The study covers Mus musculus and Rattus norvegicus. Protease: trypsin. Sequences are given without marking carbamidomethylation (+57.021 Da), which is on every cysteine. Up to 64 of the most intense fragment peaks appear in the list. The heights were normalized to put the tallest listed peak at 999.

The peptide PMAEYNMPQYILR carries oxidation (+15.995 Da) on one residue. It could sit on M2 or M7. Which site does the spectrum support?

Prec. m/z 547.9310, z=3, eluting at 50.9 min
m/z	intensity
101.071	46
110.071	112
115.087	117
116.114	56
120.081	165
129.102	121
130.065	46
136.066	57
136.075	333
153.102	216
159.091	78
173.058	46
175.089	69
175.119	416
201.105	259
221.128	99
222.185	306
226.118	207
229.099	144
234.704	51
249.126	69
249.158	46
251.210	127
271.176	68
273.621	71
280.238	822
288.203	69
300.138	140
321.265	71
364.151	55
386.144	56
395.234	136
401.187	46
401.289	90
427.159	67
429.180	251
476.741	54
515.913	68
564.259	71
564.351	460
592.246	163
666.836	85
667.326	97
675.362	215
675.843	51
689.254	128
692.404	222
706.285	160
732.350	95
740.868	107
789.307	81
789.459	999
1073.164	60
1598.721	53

Result: site M7, PMAEYNM(+15.99)PQYILR. A fit to b4+ at 429.180, b5+ at 592.246 and b6+ at 706.285 is obtained with M7 and not with M2.

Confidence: 99%
Fragment matches: 175.119 is y1+ +R, 288.203 is y2+ +L, 401.289 is y3+ +I, 564.351 is y4+ +Y, 692.404 is y5+ +Q, 789.459 is y6+ +P, 395.234 is y6++, 229.099 is b2+ +PM, 300.138 is b3+ +A, 429.180 is b4+ +E, 592.246 is b5+ +Y, 706.285 is b6+ +N, 271.176 is y2-NH3+, 689.254 is b6-NH3+, 201.105 is a2+, 401.187 is a4+, 226.118 is PQ internal, 364.151 is AEY internal, 101.071 is Q immonium, 136.075 is Y immonium